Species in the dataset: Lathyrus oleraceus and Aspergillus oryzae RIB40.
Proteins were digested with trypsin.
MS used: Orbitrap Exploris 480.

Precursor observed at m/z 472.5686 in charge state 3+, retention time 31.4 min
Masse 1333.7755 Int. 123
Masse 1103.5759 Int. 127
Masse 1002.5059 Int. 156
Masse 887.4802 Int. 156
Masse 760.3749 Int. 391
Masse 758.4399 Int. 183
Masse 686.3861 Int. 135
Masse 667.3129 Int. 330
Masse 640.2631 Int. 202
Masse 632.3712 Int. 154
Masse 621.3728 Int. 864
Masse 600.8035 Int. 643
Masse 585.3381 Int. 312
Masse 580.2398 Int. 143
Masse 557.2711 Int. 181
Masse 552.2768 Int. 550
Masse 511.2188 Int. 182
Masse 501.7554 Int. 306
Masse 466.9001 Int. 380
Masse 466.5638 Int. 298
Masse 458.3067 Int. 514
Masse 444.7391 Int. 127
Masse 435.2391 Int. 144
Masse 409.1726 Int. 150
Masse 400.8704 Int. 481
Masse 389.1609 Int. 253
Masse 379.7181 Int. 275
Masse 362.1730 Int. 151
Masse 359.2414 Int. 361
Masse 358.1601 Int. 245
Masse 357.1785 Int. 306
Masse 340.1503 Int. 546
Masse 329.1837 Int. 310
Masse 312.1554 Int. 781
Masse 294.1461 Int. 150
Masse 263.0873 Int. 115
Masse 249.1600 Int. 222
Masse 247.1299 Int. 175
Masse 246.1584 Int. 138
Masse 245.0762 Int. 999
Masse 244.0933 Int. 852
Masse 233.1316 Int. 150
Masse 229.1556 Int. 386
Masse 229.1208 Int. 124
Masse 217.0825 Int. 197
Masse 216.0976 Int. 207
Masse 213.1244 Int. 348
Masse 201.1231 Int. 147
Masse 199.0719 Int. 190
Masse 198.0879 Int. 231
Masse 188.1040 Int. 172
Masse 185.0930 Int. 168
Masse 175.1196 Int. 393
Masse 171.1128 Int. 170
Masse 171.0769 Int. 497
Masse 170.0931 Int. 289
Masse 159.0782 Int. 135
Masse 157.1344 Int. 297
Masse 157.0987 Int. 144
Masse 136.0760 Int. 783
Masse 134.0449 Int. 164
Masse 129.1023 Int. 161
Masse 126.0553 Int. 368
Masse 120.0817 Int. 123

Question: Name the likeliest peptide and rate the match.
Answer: QSPTDEHYVLAR (confidence 99%)

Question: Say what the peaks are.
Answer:
  136.0760 Y immonium
  175.1196 y1
  188.1040 a2
  198.0879 b2-H2O
  199.0719 b2-NH3
  216.0976 b2
  246.1584 y2
  359.2414 y3
  379.7181 y6++
  389.1609 b7-H2O++
  400.8704 y10+++
  435.2391 y7-H2O++
  458.3067 y4
  466.5638 precursor-H2O+++
  466.9001 precursor-NH3+++
  501.7554 y8++
  511.2188 b5-H2O
  552.2768 y9++
  580.2398 int(PTDEH)
  600.8035 y10++
  621.3728 y5
  640.2631 b6-H2O
  758.4399 y6
  887.4802 y7
  1002.5059 y8